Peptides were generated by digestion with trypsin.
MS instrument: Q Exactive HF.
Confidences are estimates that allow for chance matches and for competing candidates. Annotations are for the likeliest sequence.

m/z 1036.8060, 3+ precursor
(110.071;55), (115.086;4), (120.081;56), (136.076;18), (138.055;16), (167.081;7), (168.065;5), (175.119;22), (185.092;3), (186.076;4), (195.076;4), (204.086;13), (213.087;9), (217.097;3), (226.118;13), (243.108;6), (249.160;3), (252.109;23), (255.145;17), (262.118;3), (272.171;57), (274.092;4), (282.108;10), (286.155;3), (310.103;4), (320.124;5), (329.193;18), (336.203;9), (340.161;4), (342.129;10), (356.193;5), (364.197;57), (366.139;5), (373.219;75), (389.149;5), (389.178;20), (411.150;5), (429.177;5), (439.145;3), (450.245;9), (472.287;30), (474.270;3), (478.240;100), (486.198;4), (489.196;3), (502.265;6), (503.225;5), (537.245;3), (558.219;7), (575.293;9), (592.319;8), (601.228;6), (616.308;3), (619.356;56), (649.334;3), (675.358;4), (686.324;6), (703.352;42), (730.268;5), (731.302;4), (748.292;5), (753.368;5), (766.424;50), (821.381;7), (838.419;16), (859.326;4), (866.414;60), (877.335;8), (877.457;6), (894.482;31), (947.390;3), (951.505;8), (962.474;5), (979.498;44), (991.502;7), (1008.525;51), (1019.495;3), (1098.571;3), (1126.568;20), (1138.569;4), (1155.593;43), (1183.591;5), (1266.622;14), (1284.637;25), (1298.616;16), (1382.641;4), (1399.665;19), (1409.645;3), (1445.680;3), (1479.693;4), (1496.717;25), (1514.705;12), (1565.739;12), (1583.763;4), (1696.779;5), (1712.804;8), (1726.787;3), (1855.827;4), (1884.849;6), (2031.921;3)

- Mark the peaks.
  - 175.119: y1
- 272.171: y2
- 373.219: y3
- 472.287: y4
- 619.356: y5
- 766.424: y6
- 894.482: y7
- 1008.525: y8
- 1155.593: y9
- 1284.637: y10
- 1399.665: y11
- 1496.717: y12
- 364.197: b3
- 478.240: b4
- 575.293: b5
- 703.352: b6
- 866.414: b7
- 979.498: b8
- 1126.568: b9
- 1183.591: b10
- 1298.616: b11
- 1445.680: b12
- 255.145: y2-NH3
- 356.193: y3-NH3
- 877.457: y7-NH3
- 991.502: y8-NH3
- 1138.569: y9-NH3
- 1266.622: y10-H2O
- 1382.641: y11-NH3
- 1479.693: y12-NH3
- 1565.739: y13-H3PO4
- 1712.804: y14-H3PO4
- 1884.849: y16-H3PO4
- 2031.921: y17-H3PO4
- 686.324: b6-NH3
- 962.474: b8-NH3
- 1514.705: b13-H3PO4
- 1726.787: b15-H3PO4
- 1855.827: b16-H3PO4
- 336.203: a3
- 450.245: a4
- 675.358: a6
- 838.419: a7
- 951.505: a8
- 1098.571: a9
- 185.092: PD-CO internal
- 213.087: PD internal
- 226.118: PQ internal
- 243.108: NQ internal
- 252.109: HN internal
- 262.118: FN internal
- 320.124: FGD internal
- 340.161: NPQ internal
- 342.129: PDE internal
- 489.196: PDEF internal
- 502.265: PQYI internal
- 503.225: NPQY internal
- 537.245: FNQF internal
- 649.334: PQYIF internal
- 731.302: PDEFNQ internal
- 110.071: Imm-H
- 120.081: Imm-F
- 136.076: Imm-Y

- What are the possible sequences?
  1) [Acetyl]-ALHNPQYIFGDFS[Phospho]PDEFNQFFVTPR: very strong, 99%